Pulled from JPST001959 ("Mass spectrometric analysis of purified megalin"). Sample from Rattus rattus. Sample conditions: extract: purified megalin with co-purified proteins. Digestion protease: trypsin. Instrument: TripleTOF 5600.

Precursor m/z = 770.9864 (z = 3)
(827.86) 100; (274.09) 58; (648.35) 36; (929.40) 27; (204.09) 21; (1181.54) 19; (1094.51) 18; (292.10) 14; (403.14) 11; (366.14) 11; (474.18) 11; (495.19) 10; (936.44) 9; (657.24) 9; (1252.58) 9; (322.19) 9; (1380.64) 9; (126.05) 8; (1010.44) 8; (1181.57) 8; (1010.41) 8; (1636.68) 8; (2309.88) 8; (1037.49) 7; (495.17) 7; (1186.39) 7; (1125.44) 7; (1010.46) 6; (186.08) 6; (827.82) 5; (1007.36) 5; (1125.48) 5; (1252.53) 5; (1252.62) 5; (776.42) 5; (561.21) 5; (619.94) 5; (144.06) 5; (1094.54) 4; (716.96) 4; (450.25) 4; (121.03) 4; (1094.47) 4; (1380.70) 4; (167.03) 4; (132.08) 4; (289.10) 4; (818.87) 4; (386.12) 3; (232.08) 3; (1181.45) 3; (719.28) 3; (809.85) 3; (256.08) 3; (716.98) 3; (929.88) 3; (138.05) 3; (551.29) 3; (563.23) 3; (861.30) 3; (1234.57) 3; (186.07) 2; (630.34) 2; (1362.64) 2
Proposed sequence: NC[+57.0215]QASGTC[+57.0215]QPTQFR with O-linked sugar of composition HexNAc1Hex1NeuAc1 (+656.228 Da); the site is not settled
Estimated confidence: 90%
Precursor neutral mass: 2309.937 Da
Explained peaks:
  138.05 oxonium HexNAc fragment
  144.06 oxonium HexNAc fragment
  186.08 oxonium HexNAc-H2O
  204.09 oxonium HexNAc
  274.09 oxonium NeuAc-H2O
  289.10 C[+57.0215]Q internal
  292.10 oxonium NeuAc
  322.19 y2
  366.14 oxonium HexHexNAc
  386.12 b3-NH3
  403.14 b3
  450.25 y3
  474.18 b4
  551.29 y4
  561.21 b5
  619.94 Y1+++
  630.34 y5-H2O
  648.35 y5
  657.24 oxonium HexHexNAcNeuAc
  719.28 b7
  827.86 Y0++
  861.30 b8-H2O
  929.40 Y1++
  936.44 y7
  1007.36 b9
  1037.49 y8
  1094.51 y9
  1181.54 y10
  1234.57 y11-H2O
  1252.58 y11
  1362.64 y12-H2O
  1380.64 y12